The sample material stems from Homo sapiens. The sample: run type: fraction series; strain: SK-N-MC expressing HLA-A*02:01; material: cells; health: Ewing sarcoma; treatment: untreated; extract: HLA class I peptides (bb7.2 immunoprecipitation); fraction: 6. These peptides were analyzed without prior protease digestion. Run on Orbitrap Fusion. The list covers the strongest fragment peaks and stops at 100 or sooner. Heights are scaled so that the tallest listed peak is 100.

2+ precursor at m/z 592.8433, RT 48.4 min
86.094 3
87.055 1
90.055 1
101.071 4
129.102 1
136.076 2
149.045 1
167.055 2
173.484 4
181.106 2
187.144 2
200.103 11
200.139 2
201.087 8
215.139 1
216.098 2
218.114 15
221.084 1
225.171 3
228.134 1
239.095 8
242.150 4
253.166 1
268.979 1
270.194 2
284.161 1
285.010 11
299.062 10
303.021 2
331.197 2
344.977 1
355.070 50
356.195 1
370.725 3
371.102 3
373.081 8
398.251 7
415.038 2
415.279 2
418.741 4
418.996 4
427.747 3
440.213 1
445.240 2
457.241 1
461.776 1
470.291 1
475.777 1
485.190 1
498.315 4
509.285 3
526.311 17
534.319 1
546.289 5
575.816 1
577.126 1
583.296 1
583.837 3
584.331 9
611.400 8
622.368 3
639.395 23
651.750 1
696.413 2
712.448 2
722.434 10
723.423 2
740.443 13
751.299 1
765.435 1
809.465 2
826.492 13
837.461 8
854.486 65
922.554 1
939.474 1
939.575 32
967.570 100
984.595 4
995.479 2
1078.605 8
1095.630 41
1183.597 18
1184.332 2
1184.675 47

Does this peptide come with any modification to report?
No, none to report.

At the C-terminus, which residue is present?
The residue is alanine (A).

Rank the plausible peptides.
#1 RLQQITNIQA	confident

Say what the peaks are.
967.570: b_8; 854.486: b_7; 1184.675: precursor; 1095.630: b_9; 939.575: a_8; 639.395: b_5; 526.311: b_4; 218.114: y_2; 740.443: b_6; 826.492: a_7; 200.103: y_2-H2O; 722.434: b_6-H2O; 584.331: precursor-NH3^2+; 201.087: y_2-NH3; 1078.605: b_9-NH3; 611.400: a_5; 837.461: b_7-NH3; 398.251: b_3; 546.289: y_5; 418.741: b_7-H2O^2+; 498.315: a_4; 242.150: LQ internal; 101.071: imm(Q); 370.725: b_6^2+; 509.285: b_4-NH3; 583.837: precursor-H2O^2+; 427.747: b_7^2+; 622.368: b_5-NH3; 331.197: y_3; 712.448: a_6; 216.098: TN internal; 270.194: b_2; 187.144: IT-CO internal; 200.139: NI-CO internal; 723.423: b_6-NH3; 445.240: y_4; 475.777: b_8-NH3^2+; 253.166: b_2-NH3; 356.195: NIQ internal; 228.134: NI internal; 90.055: y_1; 457.241: QITN internal; 215.139: IT internal; 87.055: imm(N)

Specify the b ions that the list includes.
b2, b3, b4, b5, b6, b7, b8 and b9.

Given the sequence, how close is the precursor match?
The error is +4.0 ppm, given a calculated m/z of 592.8409.